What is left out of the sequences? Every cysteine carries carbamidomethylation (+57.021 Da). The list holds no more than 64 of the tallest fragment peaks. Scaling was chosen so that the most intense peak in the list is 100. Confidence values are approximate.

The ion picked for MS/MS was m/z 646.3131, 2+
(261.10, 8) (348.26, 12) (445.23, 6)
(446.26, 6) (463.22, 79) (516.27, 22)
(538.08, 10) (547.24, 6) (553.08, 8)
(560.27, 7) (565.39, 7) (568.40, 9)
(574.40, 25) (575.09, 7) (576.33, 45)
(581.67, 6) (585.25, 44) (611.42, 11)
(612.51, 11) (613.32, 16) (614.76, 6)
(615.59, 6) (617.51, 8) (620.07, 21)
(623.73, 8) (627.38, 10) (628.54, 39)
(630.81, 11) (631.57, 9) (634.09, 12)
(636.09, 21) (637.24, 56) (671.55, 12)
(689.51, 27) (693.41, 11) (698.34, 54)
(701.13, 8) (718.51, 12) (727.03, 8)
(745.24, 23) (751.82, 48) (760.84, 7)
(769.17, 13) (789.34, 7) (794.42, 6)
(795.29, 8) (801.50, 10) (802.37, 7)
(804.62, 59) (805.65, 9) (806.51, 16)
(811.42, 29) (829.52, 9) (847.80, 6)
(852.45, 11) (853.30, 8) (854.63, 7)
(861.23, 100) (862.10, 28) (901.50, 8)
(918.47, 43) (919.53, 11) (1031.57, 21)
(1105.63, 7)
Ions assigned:
y3 348.26
y4 463.22
y5 576.33
y6 689.51
y7 804.62
y8 918.47
y9 1031.57
y9 2+ 516.27
b7 829.52
y4-H2O 445.23
y8-NH3 901.50
b5-H2O 585.25
b6-H2O 698.34
b7-H2O 811.42
a7 801.50
prec-H2O 2+ 637.24
y7 isotope 805.65
y8 isotope 919.53
Top candidate: EMLNDLIDSNK
Match probability: 0.99
Next best: none close
Modifications: none | Molecular formula: C53H90N14O21S | Theoretical neutral mass: 1290.6126 Da | Mass error: -0.7 ppm | Matched intensity: 46% | Cleavages seen: 7 of 10 | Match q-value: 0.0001 | From protein: DAHP synthetase-chorismate mutase (NWMN_1630, A0A0H3K927) | Species: Staphylococcus aureus | Stretches of unproven order: E1-M2, S9-K11

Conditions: Sample: Staphylococcus aureus subsp. aureus str. Newman. Sample conditions: strain: Newman; material: cells; medium: chemically defined medium without methionine; treatment: methionine addition after methionine deprivation; dose: 10 mM methionine; time: 240 min after methionine addition; method: Orbitrap Elite, label-free. enzyme=trypsin. These are CID spectra. MS2 resolution: low (0.5 m/z tolerance).